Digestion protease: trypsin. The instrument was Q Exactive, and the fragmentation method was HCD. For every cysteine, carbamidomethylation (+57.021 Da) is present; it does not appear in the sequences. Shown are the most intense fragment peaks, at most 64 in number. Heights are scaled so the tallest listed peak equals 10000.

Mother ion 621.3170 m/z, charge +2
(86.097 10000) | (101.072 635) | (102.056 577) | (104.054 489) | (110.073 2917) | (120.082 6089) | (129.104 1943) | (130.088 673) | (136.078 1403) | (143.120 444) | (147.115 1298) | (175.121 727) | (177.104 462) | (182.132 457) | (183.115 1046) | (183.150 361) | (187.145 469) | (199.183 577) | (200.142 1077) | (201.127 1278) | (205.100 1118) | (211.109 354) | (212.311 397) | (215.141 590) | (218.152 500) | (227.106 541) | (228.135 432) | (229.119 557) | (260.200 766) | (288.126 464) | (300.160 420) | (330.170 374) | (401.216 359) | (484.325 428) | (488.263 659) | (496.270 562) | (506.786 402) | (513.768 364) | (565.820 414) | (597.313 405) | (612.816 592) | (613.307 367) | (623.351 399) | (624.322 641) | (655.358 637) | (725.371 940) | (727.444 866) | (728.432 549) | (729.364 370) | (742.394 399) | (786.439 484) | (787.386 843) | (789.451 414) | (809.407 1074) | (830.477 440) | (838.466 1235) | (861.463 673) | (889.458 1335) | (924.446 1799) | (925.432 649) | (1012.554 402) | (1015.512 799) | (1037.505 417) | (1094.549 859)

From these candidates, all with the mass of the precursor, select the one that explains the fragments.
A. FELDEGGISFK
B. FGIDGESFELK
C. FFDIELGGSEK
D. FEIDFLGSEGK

Pick B, FGIDGESFELK. Matched b and y fragment ions: 2 for A, 7 for B, 2 for C and 2 for D.

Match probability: 99%
Fragment annotation: 147.115 y1, 260.200 y2, 623.351 y5, 809.407 y7, 924.446 y8, 1094.549 y10, 205.100 b2, 129.104 y1-H2O, 130.088 y1-NH3, 177.104 a2, 86.097 immonium L/I, 102.056 immonium E, 120.082 immonium F